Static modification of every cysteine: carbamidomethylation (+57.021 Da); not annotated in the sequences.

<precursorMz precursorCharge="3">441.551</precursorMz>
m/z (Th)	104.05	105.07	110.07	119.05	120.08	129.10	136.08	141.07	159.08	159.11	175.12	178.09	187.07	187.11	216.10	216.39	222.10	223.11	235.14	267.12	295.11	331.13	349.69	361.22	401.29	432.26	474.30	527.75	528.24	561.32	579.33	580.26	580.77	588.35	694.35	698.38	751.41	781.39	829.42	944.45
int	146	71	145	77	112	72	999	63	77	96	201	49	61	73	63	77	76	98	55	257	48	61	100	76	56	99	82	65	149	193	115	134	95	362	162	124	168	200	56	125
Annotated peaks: 110.07 = Imm-H | 120.08 = Imm-F | 129.10 = y1-H2O | 136.08 = Imm-Y | 159.08 = a2 | 187.07 = b2 | 580.26 = b10-NH3(2+)
Possible sequences:
- GEVYFIDHNTK (confidence 40%)
- KSNSPGTASSGSSR (confidence 20%)
Another sequence also explains some of the peaks.
Observed mass: 1321.631 Da
Another precursor seems to contribute: VSDFGLSR (2+, m/z 440.73): 175.12 = y1 | 187.11 = b2 | 432.26 = y4 | 579.33 = y5 | 694.35 = y6 | 781.39 = y7

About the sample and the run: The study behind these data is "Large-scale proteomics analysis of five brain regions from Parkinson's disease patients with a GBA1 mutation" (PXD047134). In terms of species, the sample is from Homo sapiens. Sample details: material: brain tissue; clinical group: idiopathic Parkinson's disease. Proteolysis was carried out with trypsin. Fragmentation by HCD; spectra measured on Q Exactive HF.